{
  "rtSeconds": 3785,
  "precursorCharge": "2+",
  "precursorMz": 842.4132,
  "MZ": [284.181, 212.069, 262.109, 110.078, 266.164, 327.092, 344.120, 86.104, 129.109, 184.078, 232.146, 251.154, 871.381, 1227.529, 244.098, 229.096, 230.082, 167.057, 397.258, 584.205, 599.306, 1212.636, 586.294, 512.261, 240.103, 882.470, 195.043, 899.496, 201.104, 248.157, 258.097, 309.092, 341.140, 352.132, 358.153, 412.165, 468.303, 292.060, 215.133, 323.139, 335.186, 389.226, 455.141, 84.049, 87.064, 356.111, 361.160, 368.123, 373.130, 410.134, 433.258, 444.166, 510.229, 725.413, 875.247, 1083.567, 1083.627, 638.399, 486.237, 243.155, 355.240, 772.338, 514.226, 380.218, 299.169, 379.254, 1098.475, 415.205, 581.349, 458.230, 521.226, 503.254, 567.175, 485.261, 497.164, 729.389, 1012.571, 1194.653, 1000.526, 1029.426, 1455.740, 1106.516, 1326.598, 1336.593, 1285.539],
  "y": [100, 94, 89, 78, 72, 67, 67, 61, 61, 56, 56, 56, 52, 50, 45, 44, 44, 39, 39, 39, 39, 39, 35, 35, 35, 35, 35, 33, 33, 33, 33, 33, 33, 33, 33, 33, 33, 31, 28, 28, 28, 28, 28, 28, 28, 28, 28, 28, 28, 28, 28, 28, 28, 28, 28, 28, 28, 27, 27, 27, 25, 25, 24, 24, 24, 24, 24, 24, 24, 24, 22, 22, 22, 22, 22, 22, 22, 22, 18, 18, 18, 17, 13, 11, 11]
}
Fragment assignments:
m/z 284.181: y2
m/z 212.069: b2-NH3
m/z 266.164: y2-H2O
m/z 327.092: b3-NH3
m/z 344.120: b3
m/z 229.096: b2
m/z 397.258: y3
m/z 584.205: b5-NH3
m/z 1212.636: y11
m/z 882.470: y8-NH3
m/z 899.496: y8
m/z 201.104: a2
m/z 468.303: y4
m/z 455.141: b4-NH3
m/z 373.130: internal DQE
m/z 444.166: internal DQEA
m/z 1083.627: y10
m/z 638.399: y6
m/z 380.218: y3-NH3
m/z 299.169: internal AIN
m/z 1012.571: y9
m/z 1194.653: y11-H2O
m/z 1029.426: b9-NH3
m/z 1455.740: y13
Candidate peptides:
- NNDQEAINFGIALHK | very high
Formula: C73H114N22O24 | Theoretical neutral mass: 1682.8376 Da | Precursor mass error: -15.3 ppm | Share of listed intensity explained: 33% | Bond coverage: 10 of 14 | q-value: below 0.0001 | Residues whose order the peaks leave open: N8-F9, G10-I11, H14-K15

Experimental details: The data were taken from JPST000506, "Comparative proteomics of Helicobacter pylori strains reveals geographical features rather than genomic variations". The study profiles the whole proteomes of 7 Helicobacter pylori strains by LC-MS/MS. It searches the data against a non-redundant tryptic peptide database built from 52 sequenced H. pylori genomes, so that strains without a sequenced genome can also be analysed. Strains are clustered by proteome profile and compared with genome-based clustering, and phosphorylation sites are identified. The sample: organism: Helicobacter pylori. enzyme=trypsin.